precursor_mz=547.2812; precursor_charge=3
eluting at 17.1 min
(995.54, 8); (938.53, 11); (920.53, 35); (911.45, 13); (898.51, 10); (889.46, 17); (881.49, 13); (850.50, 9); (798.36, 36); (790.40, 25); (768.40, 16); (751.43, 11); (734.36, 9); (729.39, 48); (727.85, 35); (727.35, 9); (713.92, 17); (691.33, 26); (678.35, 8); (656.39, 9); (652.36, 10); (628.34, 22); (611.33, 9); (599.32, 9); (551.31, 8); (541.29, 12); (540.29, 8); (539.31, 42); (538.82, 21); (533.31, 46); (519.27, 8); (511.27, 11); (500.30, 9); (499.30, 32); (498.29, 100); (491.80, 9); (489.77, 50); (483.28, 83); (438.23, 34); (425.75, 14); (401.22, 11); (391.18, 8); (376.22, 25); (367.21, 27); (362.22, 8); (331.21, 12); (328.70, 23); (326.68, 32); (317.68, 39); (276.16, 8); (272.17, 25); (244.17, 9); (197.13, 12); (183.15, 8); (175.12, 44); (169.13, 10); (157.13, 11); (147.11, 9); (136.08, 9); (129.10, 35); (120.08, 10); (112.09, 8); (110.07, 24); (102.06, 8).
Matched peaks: y6 at 729.39; y1 at 175.12; b9 at 798.36; y4 at 499.30; y2 at 272.17; immonium H at 110.07; y5 at 628.34; y8-H2O at 881.49; b10 at 911.45; b9-CH4SO at 734.36; immonium R-NH3 at 112.09; immonium E at 102.06; y10-H2O at 995.54
Potential peptides:
* GM[Oxidation]AHITGGGLTENIPR (confidence 0.90)
Modified residues: oxidation on M2
Formula: C68H114N22O23S
Monoisotopic mass: 1638.8148 Da
Matched intensity: 22%
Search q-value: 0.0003
From protein: Phosphoribosylformylglycinamidine cyclo-ligase (purM, A0A8S0WXI0)
Protein's organism: Acididesulfobacillus acetoxydans
Neutral mass: 1638.822 Da
Residues the ladder does not order: G1-G9, N13-I14
Another precursor seems to contribute: RGSHITVVVGDKKED (3+), giving y3 at 391.18; b4 at 438.23; b5 at 551.31; b6 at 652.36; y6 at 691.33; b7 at 751.43; y7 at 790.40; b8 at 850.50; y8 at 889.46

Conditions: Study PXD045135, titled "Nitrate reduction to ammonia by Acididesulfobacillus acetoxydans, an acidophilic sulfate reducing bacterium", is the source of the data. Biological source: Acididesulfobacillus acetoxydans. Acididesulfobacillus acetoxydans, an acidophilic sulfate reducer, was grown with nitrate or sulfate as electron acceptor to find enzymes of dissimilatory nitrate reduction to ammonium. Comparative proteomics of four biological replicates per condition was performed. Conditions of this sample: strain: DSM 29876; material: cells; medium: anoxic basal medium with glycerol and yeast extract; time: mid-exponential phase; treatment: sulfate as electron acceptor (20 mM sulfate). Proteolysis: trypsin. Acquisition details: instrument Orbitrap Exploris 480, fragmentation HCD.